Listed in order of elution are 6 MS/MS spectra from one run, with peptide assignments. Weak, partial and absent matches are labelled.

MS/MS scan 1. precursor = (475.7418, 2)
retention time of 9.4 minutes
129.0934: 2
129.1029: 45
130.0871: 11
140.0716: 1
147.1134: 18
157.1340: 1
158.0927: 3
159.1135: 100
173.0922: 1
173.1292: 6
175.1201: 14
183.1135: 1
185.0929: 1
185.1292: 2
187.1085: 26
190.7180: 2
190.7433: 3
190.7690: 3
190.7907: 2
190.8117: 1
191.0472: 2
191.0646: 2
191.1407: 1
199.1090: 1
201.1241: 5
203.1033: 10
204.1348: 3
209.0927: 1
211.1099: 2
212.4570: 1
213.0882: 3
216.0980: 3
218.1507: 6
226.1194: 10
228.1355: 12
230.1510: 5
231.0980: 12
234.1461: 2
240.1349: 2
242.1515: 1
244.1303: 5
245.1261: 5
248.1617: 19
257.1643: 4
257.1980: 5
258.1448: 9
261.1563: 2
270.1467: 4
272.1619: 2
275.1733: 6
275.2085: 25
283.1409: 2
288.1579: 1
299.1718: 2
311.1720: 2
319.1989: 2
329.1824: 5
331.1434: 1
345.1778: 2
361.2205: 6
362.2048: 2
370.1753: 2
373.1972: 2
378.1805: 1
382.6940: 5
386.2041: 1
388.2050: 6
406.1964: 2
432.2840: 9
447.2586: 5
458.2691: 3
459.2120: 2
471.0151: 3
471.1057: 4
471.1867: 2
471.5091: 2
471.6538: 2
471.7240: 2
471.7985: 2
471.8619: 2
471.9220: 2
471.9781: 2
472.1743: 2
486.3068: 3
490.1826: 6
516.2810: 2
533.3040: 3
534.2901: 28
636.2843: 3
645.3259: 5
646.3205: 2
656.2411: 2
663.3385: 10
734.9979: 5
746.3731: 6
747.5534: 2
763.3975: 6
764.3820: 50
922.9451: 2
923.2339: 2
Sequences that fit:
1) SVTESGN(+0.98)KK | firm, 99%
Calculated mass: 949.4716 Da; Protein: Telomere-associated protein RIF1 (RIF1, Q5UIP0)
Assigned peaks: 129.10 = y1-H2O | 130.09 = y1-NH3 | 147.11 = y1 | 159.11 = a2 | 173.13 = int. VT-CO | 183.11 = int. VT-H2O | 187.11 = b2 | 201.12 = int. VT | 203.10 = int. TE-CO | 213.09 = int. TE-H2O | 231.10 = int. TE | 244.13 = int. N(+0.98)K | 257.20 = y2-H2O | 270.15 = b3-H2O | 275.21 = y2 | 288.16 = b3 | 382.69 = y7^2 | 447.26 = y4 | 516.28 = y5-H2O | 534.29 = y5 | 645.33 = y6-H2O | 663.34 = y6 | 746.37 = y7-H2O | 764.38 = y7

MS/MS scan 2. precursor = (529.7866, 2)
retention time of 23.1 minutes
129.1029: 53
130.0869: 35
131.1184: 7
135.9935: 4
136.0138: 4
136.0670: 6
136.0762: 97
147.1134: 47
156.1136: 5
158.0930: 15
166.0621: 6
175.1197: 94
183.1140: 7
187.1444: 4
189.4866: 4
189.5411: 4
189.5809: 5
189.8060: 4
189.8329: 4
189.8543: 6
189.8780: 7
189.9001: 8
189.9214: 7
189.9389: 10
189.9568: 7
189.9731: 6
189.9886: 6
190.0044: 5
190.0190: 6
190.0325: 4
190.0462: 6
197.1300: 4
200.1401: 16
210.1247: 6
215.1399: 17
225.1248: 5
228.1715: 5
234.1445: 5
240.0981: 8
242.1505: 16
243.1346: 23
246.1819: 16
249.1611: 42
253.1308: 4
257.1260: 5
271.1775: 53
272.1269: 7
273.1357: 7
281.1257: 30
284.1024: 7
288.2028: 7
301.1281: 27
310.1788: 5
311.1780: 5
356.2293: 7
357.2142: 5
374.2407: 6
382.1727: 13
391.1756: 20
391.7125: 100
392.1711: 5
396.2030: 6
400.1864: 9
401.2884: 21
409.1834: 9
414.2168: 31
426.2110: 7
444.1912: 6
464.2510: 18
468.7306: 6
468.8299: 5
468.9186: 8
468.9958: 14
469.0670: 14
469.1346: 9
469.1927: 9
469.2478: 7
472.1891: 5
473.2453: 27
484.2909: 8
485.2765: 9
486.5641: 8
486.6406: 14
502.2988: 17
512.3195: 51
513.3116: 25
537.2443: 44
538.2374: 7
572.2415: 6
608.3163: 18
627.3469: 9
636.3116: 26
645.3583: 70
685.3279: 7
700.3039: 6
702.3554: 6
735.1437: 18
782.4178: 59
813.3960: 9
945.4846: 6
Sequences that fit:
1) IYHE(+14.02)QQVK | good, 90%
Calculated mass: 1057.5556 Da; Protein: Telomere-associated protein RIF1 (RIF1, Q5UIP0)
Assigned peaks: 129.10 = y1-H2O | 130.09 = y1-NH3 | 136.08 = Y immonium | 147.11 = y1 | 228.17 = y2-H2O | 246.18 = y2 | 249.16 = a2 | 356.23 = y3-H2O | 357.21 = y3-NH3 | 374.24 = y3 | 382.17 = int. E(+14.02)QQ-H2O | 391.18 = int. HE(+14.02)Q-H2O | 391.71 = y6^2 | 396.20 = b3-H2O | 400.19 = int. E(+14.02)QQ | 409.18 = int. HE(+14.02)Q | 414.22 = b3 | 444.19 = int. YHE(+14.02) | 473.25 = y7^2 | 484.29 = y4-H2O | 485.28 = y4-NH3 | 502.30 = y4 | 537.24 = int. HE(+14.02)QQ | 627.35 = y5-H2O | 645.36 = y5 | 685.33 = b5 | 782.42 = y6 | 813.40 = b6 | 945.48 = y7

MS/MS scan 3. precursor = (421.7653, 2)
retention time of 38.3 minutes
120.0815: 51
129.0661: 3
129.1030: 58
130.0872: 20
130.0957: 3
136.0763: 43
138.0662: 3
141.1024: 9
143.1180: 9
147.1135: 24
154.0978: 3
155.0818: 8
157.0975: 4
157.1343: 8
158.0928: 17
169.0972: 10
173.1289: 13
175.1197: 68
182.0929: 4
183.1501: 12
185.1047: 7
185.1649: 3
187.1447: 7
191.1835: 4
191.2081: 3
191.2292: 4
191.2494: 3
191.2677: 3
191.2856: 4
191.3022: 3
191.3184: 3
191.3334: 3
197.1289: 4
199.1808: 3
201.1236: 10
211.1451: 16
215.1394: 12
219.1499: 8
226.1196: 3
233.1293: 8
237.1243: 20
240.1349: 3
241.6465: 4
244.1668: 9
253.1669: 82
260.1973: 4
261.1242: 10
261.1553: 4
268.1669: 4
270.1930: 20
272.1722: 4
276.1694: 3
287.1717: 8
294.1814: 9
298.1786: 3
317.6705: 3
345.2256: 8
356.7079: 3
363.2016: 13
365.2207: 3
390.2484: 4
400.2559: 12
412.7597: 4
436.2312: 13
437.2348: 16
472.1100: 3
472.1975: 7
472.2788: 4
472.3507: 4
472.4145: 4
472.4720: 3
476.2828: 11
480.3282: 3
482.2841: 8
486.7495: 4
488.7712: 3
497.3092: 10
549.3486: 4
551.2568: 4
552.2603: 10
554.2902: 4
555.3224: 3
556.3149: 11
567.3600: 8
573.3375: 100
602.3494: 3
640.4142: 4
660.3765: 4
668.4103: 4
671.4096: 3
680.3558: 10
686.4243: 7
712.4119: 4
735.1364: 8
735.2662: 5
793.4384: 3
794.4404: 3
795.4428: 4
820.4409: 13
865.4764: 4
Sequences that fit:
1) LRPLSTR | firm, 99%
Calculated mass: 841.5134 Da; Protein: Nucleolar complex protein 2 homolog (NOC2L, Q9Y3T9)
Assigned peaks: 158.09 = y1-NH3 | 175.12 = y1 | 253.17 = b2-NH3 | 270.19 = b2 | 276.17 = y2 | 287.17 = y5^2 | 298.18 = int. PLS | 356.71 = y6-NH3^2 | 363.20 = y3 | 365.22 = y6^2 | 412.76 = parent-H2O^2 | 476.28 = y4 | 480.33 = b4 | 549.35 = b5-H2O | 555.32 = y5-H2O | 556.31 = y5-NH3 | 567.36 = b5 | 573.34 = y5 | 640.41 = a6 | 668.41 = b6 | 712.41 = y6-NH3

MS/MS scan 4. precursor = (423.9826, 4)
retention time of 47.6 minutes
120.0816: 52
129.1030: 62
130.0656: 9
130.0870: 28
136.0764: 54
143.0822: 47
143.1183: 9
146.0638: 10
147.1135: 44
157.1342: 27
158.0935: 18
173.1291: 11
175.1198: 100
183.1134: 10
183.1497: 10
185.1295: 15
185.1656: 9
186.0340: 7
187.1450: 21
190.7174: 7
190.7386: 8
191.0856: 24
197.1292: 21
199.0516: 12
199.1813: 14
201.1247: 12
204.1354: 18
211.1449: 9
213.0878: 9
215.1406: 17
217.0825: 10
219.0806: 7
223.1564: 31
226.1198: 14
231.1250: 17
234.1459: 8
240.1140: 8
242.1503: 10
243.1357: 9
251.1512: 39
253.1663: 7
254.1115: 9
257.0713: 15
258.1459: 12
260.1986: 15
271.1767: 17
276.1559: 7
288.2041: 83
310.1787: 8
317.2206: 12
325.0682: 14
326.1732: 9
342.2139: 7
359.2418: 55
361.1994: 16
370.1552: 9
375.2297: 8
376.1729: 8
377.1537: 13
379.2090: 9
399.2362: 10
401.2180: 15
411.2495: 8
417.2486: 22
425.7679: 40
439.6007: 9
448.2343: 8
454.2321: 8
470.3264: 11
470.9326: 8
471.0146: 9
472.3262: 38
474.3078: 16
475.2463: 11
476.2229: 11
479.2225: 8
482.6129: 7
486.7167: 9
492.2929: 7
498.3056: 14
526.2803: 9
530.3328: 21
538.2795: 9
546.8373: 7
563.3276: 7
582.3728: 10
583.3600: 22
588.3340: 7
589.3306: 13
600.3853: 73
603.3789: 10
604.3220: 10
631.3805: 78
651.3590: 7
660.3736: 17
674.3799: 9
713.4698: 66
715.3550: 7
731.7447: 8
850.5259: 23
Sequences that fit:
1) AIDILDRSSSMKSLR picked at isotope +1 | fair, 65%
Assigned peaks: 157.13 = a2 | 158.09 = y1-NH3 | 175.12 = y1 | 185.13 = b2 | 271.18 = y2-NH3 | 288.20 = y2 | 361.20 = y6^2 | 375.23 = y3 | 399.24 = b7^2 | 448.23 = y8^2 | 526.28 = y9^2

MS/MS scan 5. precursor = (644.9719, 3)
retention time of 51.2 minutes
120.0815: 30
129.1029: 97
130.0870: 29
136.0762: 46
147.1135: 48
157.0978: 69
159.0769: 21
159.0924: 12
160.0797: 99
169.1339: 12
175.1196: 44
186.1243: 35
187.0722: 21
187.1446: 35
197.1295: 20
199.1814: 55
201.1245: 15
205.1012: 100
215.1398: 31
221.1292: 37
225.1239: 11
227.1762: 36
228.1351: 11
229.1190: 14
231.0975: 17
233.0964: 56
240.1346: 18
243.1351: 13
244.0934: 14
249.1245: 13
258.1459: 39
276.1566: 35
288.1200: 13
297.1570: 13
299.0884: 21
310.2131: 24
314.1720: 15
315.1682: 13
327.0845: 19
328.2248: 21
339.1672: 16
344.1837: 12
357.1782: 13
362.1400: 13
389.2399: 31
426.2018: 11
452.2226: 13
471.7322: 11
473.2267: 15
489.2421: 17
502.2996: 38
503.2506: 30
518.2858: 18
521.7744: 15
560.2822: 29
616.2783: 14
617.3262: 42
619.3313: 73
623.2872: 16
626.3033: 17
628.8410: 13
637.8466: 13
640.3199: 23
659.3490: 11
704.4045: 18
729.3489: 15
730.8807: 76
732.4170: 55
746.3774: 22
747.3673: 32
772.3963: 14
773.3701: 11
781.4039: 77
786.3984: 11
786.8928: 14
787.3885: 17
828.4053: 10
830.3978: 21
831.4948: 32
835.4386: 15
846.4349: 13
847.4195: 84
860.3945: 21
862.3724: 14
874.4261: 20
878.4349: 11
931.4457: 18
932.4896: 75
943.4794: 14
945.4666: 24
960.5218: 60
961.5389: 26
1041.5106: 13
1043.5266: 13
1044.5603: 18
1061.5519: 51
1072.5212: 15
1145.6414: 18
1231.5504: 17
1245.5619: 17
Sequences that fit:
1) TMELNVGNE(+14.02)ASFHGQER | speculative, 20%
2) TMELNVGNEASFHGQE(+14.02)R | speculative, 15%
These differ only in where the modification sits.
Assigned peaks, assuming the first: 120.08 = F immonium | 175.12 = y1 | 205.10 = a2 | 233.10 = b2 | 362.14 = b3 | 489.24 = y4 | 623.29 = y11^2 | 626.30 = y5 | 773.37 = y6 | 860.39 = y7 | 931.45 = y8 | 1245.56 = y11

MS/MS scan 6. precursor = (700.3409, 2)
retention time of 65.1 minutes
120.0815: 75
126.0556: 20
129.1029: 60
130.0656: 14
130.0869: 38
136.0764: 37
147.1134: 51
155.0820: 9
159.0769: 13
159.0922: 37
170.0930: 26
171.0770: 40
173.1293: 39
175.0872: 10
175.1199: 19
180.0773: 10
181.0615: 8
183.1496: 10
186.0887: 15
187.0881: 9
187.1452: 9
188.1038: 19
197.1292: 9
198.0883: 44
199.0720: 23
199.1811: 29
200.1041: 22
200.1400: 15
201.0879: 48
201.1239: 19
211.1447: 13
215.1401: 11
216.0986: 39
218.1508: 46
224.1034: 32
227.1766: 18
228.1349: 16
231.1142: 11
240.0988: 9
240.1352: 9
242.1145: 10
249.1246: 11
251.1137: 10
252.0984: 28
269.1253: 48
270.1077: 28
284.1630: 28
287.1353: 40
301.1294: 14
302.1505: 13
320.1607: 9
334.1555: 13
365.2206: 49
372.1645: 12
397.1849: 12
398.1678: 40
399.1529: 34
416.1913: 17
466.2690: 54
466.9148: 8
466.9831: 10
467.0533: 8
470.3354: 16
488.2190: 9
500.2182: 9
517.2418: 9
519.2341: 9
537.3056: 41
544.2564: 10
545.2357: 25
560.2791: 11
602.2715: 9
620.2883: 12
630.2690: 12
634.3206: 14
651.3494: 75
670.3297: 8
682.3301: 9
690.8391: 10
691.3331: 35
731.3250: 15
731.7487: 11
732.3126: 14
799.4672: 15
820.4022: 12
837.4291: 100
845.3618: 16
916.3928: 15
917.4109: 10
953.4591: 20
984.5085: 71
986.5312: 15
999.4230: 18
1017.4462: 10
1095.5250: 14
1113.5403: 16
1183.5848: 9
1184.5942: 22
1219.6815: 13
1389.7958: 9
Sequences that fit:
1) QSAQ(+0.98)FWNATFAK | tentative, 50%
2) QSAQFWNATFAK picked at isotope +1 | tentative, 45%
The 1 Da shift has two readings: isotope or deamidation.
Protein: Telomere-associated protein RIF1 (RIF1, Q5UIP0)
Assigned peaks, assuming the first: 120.08 = F immonium | 129.10 = y1-H2O | 130.09 = y1-NH3 | 147.11 = y1 | 159.08 = int. SA | 159.09 = W immonium | 186.09 = int. NA | 188.10 = a2 | 198.09 = b2-H2O | 199.07 = b2-NH3 | 200.14 = y2-H2O | 201.09 = int. AQ(+0.98) | 201.12 = y2-NH3 | 216.10 = b2 | 218.15 = y2 | 231.11 = int. TF-H2O | 249.12 = int. TF | 269.13 = b3-H2O | 270.11 = b3-NH3 | 287.14 = b3 | 301.13 = int. WN | 302.15 = int. ATF-H2O | 320.16 = int. ATF | 334.16 = int. FW | 365.22 = y3 | 398.17 = b4-H2O | 399.15 = b4-NH3 | 466.27 = y4 | 519.23 = int. FWNA | 537.31 = y5 | 545.24 = b5-H2O | 634.32 = y6-NH3 | 651.35 = y6 | 691.33 = parent-H2O^2 | 731.33 = b6-H2O | 820.40 = y7-NH3 | 837.43 = y7 | 845.36 = b7-H2O | 916.39 = b8-H2O | 1017.45 = b9-H2O | 1095.53 = y9-H2O | 1113.54 = y9

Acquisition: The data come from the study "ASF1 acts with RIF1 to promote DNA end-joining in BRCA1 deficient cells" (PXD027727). Sample source (organism): Homo sapiens. Sample details: strain: HEK293T; material: cells; genotype: SFB tag knock-in at endogenous RIF1 N-terminus; treatment: bait: SFB-RIF1; extract: chromatin fraction, tandem affinity purification. Digestion of the proteins employed trypsin. For these measurements the instrument was Q Exactive HF and fragmentation was done by HCD.